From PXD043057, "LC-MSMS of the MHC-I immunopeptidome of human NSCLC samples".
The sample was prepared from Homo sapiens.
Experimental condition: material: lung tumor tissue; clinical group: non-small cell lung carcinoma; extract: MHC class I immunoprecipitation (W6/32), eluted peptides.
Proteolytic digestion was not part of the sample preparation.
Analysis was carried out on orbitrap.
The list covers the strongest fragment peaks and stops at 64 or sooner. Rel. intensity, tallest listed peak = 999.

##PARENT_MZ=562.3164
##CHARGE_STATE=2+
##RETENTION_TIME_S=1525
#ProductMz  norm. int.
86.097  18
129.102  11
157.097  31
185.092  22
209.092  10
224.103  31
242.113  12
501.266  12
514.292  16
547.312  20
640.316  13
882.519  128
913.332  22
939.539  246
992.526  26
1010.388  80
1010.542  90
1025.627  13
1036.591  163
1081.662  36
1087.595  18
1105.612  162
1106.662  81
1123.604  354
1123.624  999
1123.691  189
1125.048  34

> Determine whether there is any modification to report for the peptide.
The answer is no.

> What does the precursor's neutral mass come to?
Multiplying (m/z − 1.00728) by 2 gives a neutral mass of 1122.618 Da.

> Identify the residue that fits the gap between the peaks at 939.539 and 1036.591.
The difference is 97.052, which corresponds to proline (P), residue mass 97.053.

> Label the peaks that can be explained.
86.097,Imm-L/I
157.097,a2
185.092,b2
224.103,b3-H2O
242.113,b3
501.266,y5
882.519,y8
939.539,y9
992.526,b10
1036.591,y10
1123.624,precursor

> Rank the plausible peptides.
SPGPKRPGNTL (99%)

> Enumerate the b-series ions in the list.
b2, b3 and b10.

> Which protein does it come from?
Triple functional domain protein (TRIO, O75962), residues 1763 to 1773.